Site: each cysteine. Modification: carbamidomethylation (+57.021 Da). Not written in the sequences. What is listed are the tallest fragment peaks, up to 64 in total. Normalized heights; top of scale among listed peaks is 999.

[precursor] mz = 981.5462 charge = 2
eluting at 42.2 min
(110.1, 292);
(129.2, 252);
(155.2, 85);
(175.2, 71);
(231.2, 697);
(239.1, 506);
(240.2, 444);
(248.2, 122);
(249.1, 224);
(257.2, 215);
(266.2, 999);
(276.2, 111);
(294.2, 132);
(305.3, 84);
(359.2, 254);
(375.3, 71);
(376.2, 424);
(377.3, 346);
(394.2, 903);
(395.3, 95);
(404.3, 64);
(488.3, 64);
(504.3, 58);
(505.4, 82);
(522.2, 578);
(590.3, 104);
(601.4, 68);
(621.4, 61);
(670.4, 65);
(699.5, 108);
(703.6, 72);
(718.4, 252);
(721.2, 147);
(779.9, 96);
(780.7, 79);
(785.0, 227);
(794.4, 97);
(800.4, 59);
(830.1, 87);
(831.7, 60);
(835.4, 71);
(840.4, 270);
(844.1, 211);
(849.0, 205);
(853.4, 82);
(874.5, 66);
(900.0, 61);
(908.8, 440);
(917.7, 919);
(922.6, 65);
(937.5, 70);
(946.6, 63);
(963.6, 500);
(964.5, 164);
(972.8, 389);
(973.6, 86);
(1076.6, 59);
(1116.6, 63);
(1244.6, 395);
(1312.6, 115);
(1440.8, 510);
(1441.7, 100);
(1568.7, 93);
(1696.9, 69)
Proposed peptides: unidentified
Measured neutral mass: 1961.078 Da

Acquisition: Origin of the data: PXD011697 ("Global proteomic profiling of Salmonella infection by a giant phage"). Conditions of this sample: organism: Salmonella enterica serovar Typhimurium; material: cells; medium: M9CA medium with glucose. Proteins were cut into peptides with trypsin. Spectra were acquired on Orbitrap Fusion Lumos. Low-resolution MS/MS; allow 0.5 m/z on fragment masses.